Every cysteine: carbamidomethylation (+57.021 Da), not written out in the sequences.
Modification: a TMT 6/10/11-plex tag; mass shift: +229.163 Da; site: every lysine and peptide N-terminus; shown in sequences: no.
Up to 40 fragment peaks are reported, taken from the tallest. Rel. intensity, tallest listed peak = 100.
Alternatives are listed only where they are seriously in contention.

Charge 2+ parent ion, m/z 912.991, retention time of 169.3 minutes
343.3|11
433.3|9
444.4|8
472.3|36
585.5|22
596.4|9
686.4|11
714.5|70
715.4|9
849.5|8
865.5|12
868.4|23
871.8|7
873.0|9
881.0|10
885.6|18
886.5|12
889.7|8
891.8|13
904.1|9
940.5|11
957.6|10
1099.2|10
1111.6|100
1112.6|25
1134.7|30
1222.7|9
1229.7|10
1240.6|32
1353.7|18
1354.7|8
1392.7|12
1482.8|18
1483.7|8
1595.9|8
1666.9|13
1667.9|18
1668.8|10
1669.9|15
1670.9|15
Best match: LEIEPEW[Dioxidation]AYGK, 90%
Calculated mass: 1823.9711 Da
Share of listed intensity explained: 72%
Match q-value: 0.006
Measured neutral mass: 1823.967 Da
Residues the ladder does not order: P5-E6, W7-A8, G10-K11
Peak labels: 1111.6 is y7+ | 714.5 is b4+ | 472.3 is b2+ | 1240.6 is y8+ | 1112.6 is y7+ isotope | 868.4 is y5-NH3+ | 585.5 is b3+ | 1353.7 is y9+ | 1482.8 is y10+ | 885.6 is y5+ | 886.5 is y5+ isotope | 1392.7 is b9+ | 686.4 is a4+ | 940.5 is b6+ | 343.3 is b1+ | 1229.7 is b8+ | 1222.7 is y8-H2O+ | 904.1 is precursor-H2O++ | 433.3 is y2+ | 715.4 is b4+ isotope | 596.4 is y3+ | 1354.7 is y9+ isotope | 1483.7 is y10+ isotope | 444.4 is a2+

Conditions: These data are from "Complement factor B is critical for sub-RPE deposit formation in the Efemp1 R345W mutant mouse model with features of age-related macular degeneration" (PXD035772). organism=Mus musculus. Protease used: trypsin. Mass spectrometer: Orbitrap Fusion Lumos. Fragmentation method: CID. Fragment masses are of low resolution, good to about 0.5 m/z.